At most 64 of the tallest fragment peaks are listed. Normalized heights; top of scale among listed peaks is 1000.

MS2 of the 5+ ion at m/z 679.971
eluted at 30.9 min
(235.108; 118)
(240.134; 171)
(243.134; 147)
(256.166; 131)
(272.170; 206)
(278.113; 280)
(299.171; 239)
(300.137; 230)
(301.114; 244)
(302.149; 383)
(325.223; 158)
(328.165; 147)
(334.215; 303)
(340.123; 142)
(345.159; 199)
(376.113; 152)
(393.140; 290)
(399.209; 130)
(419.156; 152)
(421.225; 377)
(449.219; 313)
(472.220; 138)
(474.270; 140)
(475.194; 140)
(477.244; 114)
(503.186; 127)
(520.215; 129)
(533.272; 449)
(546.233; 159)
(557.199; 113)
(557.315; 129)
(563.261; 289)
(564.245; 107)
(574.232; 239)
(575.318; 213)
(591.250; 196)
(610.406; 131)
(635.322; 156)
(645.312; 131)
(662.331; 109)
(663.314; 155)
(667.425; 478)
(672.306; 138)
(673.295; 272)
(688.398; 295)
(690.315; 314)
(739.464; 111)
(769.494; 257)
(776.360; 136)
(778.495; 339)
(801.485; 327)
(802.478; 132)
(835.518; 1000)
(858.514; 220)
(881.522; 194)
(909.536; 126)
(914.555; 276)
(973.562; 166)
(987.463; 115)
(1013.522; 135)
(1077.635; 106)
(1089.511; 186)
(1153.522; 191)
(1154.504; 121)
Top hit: QNNYAVYNDAIAIETPVKWKELPAPIK[+57.0215]PR
Est. probability: 0.40
Runners-up: another sequence or form 0.60
Measured neutral mass: 3394.819 Da
Fragment assignments:
256.166 int. AIA
272.170 y2+
301.114 int. NDA
325.223 int. PVK
334.215 y5++
340.123 b3-NH3+
393.140 int. YND
503.186 b4-NH3+
520.215 b4+
574.232 b5-NH3+
591.250 b5+
667.425 y5+
672.306 b6-H2O+
673.295 b6-NH3+
690.315 b6+
801.485 y13-NH3++
835.518 y7+
858.514 y14++
973.562 y16++
1077.635 y9+

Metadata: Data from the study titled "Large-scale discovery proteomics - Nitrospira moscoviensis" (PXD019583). Organism: Nitrospira moscoviensis. The sample: strain: M-1; genome: NZ_CP011801.1; material: cells; medium: NOB mineral salts medium with nitrite; setting: membrane bioreactor, steady state; extract: membrane protein fraction (DDM solubilised). Digestion: trypsin. These spectra were measured on Q Exactive.